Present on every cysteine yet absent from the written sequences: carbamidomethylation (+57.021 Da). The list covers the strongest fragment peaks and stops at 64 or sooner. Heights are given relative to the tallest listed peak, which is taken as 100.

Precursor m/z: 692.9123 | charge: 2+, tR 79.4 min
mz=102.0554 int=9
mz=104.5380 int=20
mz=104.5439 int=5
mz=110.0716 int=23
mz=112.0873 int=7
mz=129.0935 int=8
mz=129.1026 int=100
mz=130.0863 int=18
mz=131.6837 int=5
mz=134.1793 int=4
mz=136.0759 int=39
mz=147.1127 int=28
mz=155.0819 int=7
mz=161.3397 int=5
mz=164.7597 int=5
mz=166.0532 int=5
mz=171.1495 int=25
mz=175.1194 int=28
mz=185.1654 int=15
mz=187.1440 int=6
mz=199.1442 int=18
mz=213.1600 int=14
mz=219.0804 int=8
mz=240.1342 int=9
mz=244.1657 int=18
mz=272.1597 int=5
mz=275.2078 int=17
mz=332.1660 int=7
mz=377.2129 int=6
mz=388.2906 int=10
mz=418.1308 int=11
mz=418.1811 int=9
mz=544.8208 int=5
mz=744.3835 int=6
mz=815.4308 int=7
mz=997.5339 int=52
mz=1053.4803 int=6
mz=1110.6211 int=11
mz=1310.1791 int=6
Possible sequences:
* RLLIEEGADIKK [probable, 90%]
Mods: none
Chemical formula: C61H109N17O19
Precursor mass error: +1.1 ppm
Backbone bonds with an ion: 3 of 11
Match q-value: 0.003
Protein: Succinate--CoA ligase [ADP-forming] subunit beta (sucC, Q7WKM5)
Organism: Bordetella bronchiseptica
Precursor neutral mass: 1383.810 Da
Fragment annotation:
ion	m/z
immonium E	102.0554
immonium R-NH3	112.0873
y1-H2O	129.1026
y1-NH3	130.0863
y1	147.1127
y2	275.2078
y3	388.2906
b9	997.5339
b10	1110.6211

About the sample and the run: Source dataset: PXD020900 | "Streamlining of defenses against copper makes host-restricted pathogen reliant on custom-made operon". Derived from Bordetella bronchiseptica. The sample: material: cells; medium: Stainer-Scholte medium. The peptides result from digestion with trypsin. Spectra from Q Exactive.